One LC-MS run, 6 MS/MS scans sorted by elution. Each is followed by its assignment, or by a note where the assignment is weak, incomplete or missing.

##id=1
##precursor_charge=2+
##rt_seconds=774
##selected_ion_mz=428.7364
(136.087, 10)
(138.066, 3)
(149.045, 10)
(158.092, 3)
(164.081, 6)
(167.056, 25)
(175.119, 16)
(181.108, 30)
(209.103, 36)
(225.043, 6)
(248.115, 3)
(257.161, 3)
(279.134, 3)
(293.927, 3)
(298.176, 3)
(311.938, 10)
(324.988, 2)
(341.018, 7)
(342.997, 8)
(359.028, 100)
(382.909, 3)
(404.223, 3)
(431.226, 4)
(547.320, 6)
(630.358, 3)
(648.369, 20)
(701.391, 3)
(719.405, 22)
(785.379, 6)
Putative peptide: HATVSSVR
Estimated confidence: 99%
Calculated mass: 855.4563 Da | Mass error: +2.3 ppm | Bonds covered: 4 of 7
Interpreted peaks:
158.09,y1-NH3
175.12,y1
181.11,a2
209.10,b2
257.16,y2-NH3
431.23,y4-NH3
547.32,y5
630.36,y6-H2O
648.37,y6
701.39,y7-H2O
719.41,y7

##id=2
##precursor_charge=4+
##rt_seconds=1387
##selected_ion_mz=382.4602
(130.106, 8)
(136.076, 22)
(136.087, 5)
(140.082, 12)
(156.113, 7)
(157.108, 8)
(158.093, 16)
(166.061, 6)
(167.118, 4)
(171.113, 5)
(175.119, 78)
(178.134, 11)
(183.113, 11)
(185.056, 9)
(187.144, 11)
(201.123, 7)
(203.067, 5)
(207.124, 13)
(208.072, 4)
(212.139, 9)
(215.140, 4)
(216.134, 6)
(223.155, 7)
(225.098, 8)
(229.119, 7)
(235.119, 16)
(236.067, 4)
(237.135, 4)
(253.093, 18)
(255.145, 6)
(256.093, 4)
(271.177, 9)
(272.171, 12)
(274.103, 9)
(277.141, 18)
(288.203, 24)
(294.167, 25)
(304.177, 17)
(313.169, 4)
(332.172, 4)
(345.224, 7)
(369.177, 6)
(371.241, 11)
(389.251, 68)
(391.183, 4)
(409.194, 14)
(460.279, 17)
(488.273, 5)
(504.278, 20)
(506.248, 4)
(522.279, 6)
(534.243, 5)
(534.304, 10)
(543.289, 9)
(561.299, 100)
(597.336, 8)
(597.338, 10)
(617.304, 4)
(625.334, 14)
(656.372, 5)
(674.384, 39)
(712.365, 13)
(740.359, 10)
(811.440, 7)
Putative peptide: LDHRPPHIGDTLR
Estimated confidence: 99%
Calculated mass: 1525.8114 Da | Mass error: +0.2 ppm | Bonds covered: 9 of 12
Interpreted peaks:
157.11,y1-H2O
158.09,y1-NH3
171.11,internal IG
175.12,y1
187.14,internal TL-CO
201.12,a2
207.12,internal PH-CO
215.14,internal TL
225.10,internal DH-CO
229.12,b2
235.12,internal PH
253.09,internal DH
256.09,internal GDT-H2O
271.18,y2-NH3
274.10,internal GDT
288.20,y2
294.17,internal HR
332.17,internal PPH
371.24,y3-H2O
389.25,y3
409.19,internal DHR
488.27,internal HRPP
504.28,y4
506.25,internal DHRP
522.28,b4
543.29,y5-H2O
561.30,y5
617.30,internal PPHIGD
656.37,y6-H2O
674.38,y6
811.44,y7

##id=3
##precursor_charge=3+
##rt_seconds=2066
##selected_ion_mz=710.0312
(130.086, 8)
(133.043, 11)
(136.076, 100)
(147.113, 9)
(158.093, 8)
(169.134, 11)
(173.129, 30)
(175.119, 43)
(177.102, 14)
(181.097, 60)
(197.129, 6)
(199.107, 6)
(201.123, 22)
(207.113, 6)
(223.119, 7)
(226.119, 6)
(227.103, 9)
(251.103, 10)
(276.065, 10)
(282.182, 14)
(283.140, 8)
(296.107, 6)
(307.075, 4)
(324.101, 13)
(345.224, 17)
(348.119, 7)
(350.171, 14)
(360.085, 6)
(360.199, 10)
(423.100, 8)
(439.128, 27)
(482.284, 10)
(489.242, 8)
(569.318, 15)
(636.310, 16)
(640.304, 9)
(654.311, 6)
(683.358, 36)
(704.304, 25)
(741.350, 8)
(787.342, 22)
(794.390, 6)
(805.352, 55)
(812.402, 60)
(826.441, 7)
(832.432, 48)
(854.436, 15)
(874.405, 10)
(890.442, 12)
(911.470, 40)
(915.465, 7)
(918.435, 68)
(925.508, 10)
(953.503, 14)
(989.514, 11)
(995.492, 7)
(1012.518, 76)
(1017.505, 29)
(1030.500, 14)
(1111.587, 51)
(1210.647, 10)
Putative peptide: M(ox)RPSTDTLVVTVENSHGLR
Estimated confidence: 99%
Calculated mass: 2127.0743 Da | Mass error: -1.2 ppm | Bonds covered: 12 of 18
Interpreted peaks:
158.09,y1-NH3
173.13,internal VT-CO
175.12,y1
201.12,internal VT
345.22,y3
482.28,y4
569.32,y5
640.30,b6-CH4SO
683.36,y6
704.30,b6
741.35,b7-CH4SO
787.34,b7-H2O
794.39,y7-H2O
805.35,b7
812.40,y7
854.44,b8-CH4SO
890.44,a8
911.47,y8
918.44,b8
953.50,b9-CH4SO
989.51,a9
995.49,y9-NH3
1012.52,y9
1017.51,b9
1111.59,y10
1210.65,y11
Another precursor seems to contribute: YC(cam)DM(ox)PVFENAR/2 at m/z 709.30, with b2 324.10, y3 360.20, b3 439.13, y4 489.24, y5 636.31, y7 832.43

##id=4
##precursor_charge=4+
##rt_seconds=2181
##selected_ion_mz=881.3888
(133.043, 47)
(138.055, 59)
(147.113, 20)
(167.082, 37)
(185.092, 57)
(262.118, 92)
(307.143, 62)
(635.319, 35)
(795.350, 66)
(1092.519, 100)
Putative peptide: GGFVM(ox)LSNEKDC(cam)KDVDEC(cam)TTQPSIC(cam)GTAVC(cam)K
Estimated confidence: 60%
Alternatives: anything else 40%
Interpreted peaks:
133.04,imm C(cam)
147.11,y1
167.08,internal PS-H2O
185.09,internal PS
262.12,b3
307.14,y2
635.32,y6
795.35,y7
1092.52,y10

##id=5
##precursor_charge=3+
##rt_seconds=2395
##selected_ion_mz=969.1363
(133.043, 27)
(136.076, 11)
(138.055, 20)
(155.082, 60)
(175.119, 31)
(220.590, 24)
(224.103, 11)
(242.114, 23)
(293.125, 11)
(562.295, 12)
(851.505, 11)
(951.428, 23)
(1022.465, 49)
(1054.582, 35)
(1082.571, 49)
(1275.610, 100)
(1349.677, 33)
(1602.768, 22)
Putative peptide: VSVRPLAQC(cam)APGSC(cam)FPGVAC(cam)TQTASGAR
Estimated confidence: 90%
Calculated mass: 2904.3793 Da | Mass error: +2.7 ppm | Bonds covered: 7 of 27
Interpreted peaks:
133.04,imm C(cam)
155.08,internal PG
175.12,y1
224.10,internal PGS-H2O
242.11,internal PGS
562.30,y6
851.51,b8
951.43,y9
1022.47,y10
1054.58,a10
1082.57,b10
1275.61,y13

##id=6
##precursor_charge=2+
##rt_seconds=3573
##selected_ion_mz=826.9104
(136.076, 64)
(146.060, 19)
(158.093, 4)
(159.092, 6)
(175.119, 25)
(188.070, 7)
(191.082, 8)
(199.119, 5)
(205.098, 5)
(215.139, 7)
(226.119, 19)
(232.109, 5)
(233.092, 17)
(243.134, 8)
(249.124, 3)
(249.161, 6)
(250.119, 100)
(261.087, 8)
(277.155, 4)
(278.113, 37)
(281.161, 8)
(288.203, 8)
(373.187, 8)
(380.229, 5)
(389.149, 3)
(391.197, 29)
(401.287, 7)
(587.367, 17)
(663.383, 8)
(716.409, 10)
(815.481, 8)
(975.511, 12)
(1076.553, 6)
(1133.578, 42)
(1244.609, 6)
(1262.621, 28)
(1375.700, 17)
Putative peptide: NYLEGTC(cam)VEWLLR
Estimated confidence: 99%
Calculated mass: 1651.8028 Da | Mass error: +2.1 ppm | Bonds covered: 11 of 12
Interpreted peaks:
136.08,imm Y
158.09,y1-NH3
159.09,imm W
175.12,y1
215.14,internal LE-CO
243.13,internal LE
249.16,internal YL-CO
250.12,a2
261.09,b2-NH3
277.16,internal YL
278.11,b2
288.20,y2
373.19,b3-H2O
389.15,internal C(cam)VE
391.20,b3
401.29,y3
587.37,y4
716.41,y5
815.48,y6
975.51,y7
1076.55,y8
1133.58,y9
1244.61,y10-H2O
1262.62,y10
1375.70,y11

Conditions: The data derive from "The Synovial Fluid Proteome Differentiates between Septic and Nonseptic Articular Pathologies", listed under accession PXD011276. This one is from Equus caballus. Sample details: material: synovial fluid; health: osteochondrosis; extract: ProteoMiner low-abundance protein enrichment, on-bead tryptic digest. Proteins were digested with trypsin. The mass spectrometer was Q Exactive.